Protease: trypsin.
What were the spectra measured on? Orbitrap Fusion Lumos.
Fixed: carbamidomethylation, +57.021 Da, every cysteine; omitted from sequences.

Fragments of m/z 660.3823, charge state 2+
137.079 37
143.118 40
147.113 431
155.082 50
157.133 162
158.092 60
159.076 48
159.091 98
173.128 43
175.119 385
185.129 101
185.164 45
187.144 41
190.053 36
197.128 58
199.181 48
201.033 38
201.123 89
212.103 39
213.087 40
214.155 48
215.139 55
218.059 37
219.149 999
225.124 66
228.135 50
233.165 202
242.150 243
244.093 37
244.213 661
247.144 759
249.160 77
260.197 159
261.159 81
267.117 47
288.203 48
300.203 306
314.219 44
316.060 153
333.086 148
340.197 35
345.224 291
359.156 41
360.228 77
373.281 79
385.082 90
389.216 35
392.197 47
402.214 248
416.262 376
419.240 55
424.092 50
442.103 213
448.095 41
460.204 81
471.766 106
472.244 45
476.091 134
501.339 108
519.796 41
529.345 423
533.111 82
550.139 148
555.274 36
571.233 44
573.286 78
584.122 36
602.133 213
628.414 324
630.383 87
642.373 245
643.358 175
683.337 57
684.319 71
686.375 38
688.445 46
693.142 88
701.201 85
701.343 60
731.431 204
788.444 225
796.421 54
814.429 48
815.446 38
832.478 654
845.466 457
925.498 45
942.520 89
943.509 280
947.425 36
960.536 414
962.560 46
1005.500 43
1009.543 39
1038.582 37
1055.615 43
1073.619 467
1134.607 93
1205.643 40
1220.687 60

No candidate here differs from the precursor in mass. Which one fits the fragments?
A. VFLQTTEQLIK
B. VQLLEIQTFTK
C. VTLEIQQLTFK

Candidate A: VFLQTTEQLIK. For the b and y ions, the match counts are 12 for A, 3 for B and 3 for C.

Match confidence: very high
Ions assigned: a(2)+ 219.15, b(2)+ 247.14, y(7)+ 832.48, y(9)+ 1073.62, y(1)+ 147.11, y(8)+ 960.54, y(8)-NH3+ 943.51, y(6)+ 731.43, y(2)+ 260.20, y(4)+ 501.34, y(8)-H2O++ 471.77, y(8)-H2O+ 942.52, y(5)+ 630.38, int QTTE 460.20, y(3)+ 373.28, b(3)+ 360.23, y(10)+ 1220.69, int TEQL 472.24, y(9)-H2O+ 1055.62, int TEQ 359.16, y(7)-NH3+ 815.45, int FLQ 389.22